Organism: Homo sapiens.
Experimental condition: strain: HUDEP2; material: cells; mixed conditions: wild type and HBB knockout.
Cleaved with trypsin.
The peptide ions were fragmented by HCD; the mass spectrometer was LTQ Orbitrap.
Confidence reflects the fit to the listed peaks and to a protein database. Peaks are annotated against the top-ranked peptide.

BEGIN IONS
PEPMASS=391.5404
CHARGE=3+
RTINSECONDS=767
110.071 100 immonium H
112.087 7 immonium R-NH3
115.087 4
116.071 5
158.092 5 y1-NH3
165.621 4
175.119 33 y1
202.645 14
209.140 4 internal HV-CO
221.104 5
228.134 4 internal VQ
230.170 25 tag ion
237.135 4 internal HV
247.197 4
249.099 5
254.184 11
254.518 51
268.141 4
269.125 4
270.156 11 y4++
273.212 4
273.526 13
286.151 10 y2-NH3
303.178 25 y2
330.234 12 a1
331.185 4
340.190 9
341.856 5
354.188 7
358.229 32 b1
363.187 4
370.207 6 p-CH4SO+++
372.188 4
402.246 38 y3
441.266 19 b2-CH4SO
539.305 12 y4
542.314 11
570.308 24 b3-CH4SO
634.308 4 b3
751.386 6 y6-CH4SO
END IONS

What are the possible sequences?
[TMT6plex]-QM[Oxidation]EHVQR (0.99)

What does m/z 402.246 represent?
At m/z 402.246: y3, corresponding to the last 3 residues (VQR), charge 1+.